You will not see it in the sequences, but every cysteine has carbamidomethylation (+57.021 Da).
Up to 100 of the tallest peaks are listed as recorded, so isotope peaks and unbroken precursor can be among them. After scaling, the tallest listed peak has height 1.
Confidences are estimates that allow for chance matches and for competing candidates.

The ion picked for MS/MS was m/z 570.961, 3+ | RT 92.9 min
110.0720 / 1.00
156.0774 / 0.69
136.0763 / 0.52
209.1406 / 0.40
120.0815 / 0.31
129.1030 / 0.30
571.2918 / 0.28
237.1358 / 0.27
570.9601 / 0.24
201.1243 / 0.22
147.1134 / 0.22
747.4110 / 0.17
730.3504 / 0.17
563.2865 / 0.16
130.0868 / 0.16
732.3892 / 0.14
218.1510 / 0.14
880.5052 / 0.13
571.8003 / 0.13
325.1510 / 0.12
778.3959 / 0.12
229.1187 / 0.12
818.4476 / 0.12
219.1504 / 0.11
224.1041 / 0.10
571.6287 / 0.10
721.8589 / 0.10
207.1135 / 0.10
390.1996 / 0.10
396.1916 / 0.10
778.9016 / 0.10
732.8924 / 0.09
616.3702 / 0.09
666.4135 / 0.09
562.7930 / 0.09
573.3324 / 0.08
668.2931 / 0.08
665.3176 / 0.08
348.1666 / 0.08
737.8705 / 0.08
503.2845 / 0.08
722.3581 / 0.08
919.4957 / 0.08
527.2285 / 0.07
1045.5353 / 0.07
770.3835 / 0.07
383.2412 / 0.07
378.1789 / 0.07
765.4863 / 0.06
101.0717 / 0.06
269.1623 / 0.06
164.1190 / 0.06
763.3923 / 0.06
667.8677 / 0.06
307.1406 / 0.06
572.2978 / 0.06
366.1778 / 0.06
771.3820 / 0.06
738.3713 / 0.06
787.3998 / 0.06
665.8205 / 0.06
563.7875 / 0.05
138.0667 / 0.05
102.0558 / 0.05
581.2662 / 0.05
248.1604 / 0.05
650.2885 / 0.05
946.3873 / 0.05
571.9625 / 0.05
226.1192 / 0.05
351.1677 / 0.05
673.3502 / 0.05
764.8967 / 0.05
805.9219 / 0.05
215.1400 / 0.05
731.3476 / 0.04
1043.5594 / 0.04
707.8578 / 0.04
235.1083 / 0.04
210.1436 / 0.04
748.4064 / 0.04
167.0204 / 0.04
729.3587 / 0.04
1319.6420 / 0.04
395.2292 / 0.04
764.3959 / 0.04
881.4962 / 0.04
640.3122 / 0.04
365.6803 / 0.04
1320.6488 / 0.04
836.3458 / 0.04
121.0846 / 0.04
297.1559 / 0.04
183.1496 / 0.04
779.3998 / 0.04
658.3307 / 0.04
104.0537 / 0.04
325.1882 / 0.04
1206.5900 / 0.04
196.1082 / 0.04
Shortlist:
- HVETNSYDVQRLLH: 0.99
Modified residues: none
Chemical formula: C74H115N23O24
Bonds covered: 11 of 13
Protein: Villin-1 (VIL1, P09327)
Stretches of unproven order: T4-N5, Q10-R11
Marked peaks: 101.0717 imm. Q, 102.0558 imm. E, 110.0720 imm. H, 136.0763 imm. Y, 138.0667 y1-H2O+, 156.0774 y1+, 201.1243 int. VE-CO, 209.1406 a2+, 210.1436 a2+ M+1, 229.1187 int. VE, 237.1358 b2+, 269.1623 y2+, 325.1882 y5-NH3++, 348.1666 b3-H2O+, 366.1778 b3+, 383.2412 y6++, 570.9601 prec+++, 571.2918 prec+++ M+1, 571.6287 prec+++ M+2, 571.9625 prec+++ M+3, 581.2662 b5+, 650.2885 b6-H2O+, 665.3176 b11++, 665.8205 b11++ M+1, 666.4135 y5+, 668.2931 b6+, 673.3502 y11++, 721.8589 b12++, 722.3581 b12++ M+1, 729.3587 y12-NH3++, 737.8705 y12++, 738.3713 y12++ M+1, 765.4863 y6+, 778.3959 b13++, 778.9016 b13++ M+1, 779.3998 b13++ M+2, 787.3998 y13++, 880.5052 y7+, 946.3873 b8+, 1043.5594 y8+

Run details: Source species: Homo sapiens. Sample details: method: Q Exactive, LC-MS/MS. Note that fragmentation was by HCD.